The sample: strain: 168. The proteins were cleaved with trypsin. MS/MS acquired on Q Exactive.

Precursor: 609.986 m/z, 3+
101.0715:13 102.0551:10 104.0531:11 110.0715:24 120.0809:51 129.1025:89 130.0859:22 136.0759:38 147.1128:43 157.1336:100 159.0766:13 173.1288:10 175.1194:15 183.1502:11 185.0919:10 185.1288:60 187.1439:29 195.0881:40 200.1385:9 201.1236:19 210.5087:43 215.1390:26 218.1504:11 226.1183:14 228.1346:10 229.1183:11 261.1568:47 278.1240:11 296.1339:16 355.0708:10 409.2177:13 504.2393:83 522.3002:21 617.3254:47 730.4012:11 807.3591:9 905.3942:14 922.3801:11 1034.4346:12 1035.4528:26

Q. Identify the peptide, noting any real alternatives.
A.
1. GHTLITTDGTTLLGADNK (prob. 0.99)

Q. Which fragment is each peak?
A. 110.0715: imm. H, 129.1025: y1-H2O, 130.0859: y1-NH3, 147.1128: y1, 195.0881: b2, 261.1568: y2, 278.1240: b3-H2O, 296.1339: b3, 409.2177: b4, 504.2393: y5, 522.3002: b5, 617.3254: y6, 730.4012: y7

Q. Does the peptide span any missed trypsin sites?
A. The peptide contains none.

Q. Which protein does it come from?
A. Peptidase T (pepT, P55179), residues 127 to 144.

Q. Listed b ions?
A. b2, b3, b4 and b5.